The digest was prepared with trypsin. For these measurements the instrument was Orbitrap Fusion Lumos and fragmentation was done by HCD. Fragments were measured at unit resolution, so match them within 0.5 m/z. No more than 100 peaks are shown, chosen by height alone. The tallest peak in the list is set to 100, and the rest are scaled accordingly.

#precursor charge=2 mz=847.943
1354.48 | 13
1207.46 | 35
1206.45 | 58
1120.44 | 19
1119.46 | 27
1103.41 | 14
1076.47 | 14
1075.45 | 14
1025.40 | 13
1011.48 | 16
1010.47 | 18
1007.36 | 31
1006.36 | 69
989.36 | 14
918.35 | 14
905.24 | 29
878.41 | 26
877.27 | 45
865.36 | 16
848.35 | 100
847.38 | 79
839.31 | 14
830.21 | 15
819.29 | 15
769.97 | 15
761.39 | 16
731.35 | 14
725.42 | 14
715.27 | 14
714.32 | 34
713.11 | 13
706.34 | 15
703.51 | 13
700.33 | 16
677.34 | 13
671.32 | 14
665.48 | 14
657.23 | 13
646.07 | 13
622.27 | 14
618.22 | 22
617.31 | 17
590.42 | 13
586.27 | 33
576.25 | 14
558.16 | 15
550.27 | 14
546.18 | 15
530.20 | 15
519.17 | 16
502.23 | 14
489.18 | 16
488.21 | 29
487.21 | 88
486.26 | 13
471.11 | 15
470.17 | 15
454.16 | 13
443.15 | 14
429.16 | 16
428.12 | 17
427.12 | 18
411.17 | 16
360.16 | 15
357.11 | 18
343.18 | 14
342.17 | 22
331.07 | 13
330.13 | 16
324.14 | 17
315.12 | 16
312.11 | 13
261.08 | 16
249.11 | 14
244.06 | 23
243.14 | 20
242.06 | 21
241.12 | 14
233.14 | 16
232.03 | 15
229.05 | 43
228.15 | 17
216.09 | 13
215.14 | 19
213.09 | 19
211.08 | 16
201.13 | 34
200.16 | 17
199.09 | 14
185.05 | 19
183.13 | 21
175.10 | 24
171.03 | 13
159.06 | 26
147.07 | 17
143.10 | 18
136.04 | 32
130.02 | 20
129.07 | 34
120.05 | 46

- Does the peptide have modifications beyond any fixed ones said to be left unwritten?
  None.

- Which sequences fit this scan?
  EVLFSIEYQVPGTGR - firm, 99%

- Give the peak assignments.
  imm. F 120.05 | imm. Y 136.04 | y1 175.10 | a2 201.13 | b2-H2O 211.08 | b2 229.05 | y2 232.03 | y3-H2O 315.12 | b3-H2O 324.14 | b3 342.17 | y5-NH3 470.17 | b4-H2O 471.11 | y5 487.21 | y5 iso1 488.21 | b4 489.18 | b5-H2O 558.16 | b5 576.25 | y6 586.27 | b6-H2O 671.32 | y12^2 677.34 | y7 714.32 | y7 iso1 715.27 | y8 877.27 | y8 iso1 878.41 | y9-NH3 989.36 | y9 1006.36 | y9 iso1 1007.36 | y10 1119.46 | y10 iso1 1120.44 | y11 1206.45 | y11 iso1 1207.46

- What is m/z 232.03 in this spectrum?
  At m/z 232.03 the ion is y2, which denotes the last 2 residues (GR), charge 1+.